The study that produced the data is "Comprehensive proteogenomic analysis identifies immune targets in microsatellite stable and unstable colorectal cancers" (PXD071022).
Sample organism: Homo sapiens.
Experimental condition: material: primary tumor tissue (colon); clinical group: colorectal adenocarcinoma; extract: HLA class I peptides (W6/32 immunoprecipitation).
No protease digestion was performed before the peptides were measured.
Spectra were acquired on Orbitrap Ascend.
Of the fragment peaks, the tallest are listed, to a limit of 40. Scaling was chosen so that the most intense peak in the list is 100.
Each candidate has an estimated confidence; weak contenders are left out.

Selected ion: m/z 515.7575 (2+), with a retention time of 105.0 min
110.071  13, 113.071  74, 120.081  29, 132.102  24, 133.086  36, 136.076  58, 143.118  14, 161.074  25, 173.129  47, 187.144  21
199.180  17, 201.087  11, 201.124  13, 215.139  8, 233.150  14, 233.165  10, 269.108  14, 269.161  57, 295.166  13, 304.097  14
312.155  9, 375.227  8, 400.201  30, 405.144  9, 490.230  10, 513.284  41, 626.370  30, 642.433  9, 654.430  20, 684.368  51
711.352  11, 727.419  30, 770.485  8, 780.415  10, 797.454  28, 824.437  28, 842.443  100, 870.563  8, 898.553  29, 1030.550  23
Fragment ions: {"110.07": "imm(H)", "132.10": "y1", "161.07": "a2", "269.16": "y2", "304.10": "b3", "400.20": "y3", "405.14": "b4", "513.28": "y4", "626.37": "y5", "727.42": "y6", "824.44": "y7-H2O", "842.44": "y7"}
Candidates, best first:
1. GMDTLIMHL, very strong, 99%
Elemental formula: C44H75N11O13S2 | Error: +1.7 ppm | Matched intensity: 40% | Cleavages seen: 7 of 8 | Protein match: Polypeptide N-acetylgalactosaminyltransferase 12 (GALNT12, Q8IXK2) | Taxon: Homo sapiens | Precursor neutral mass: 1029.500 Da | Order taken from the database: G1-M2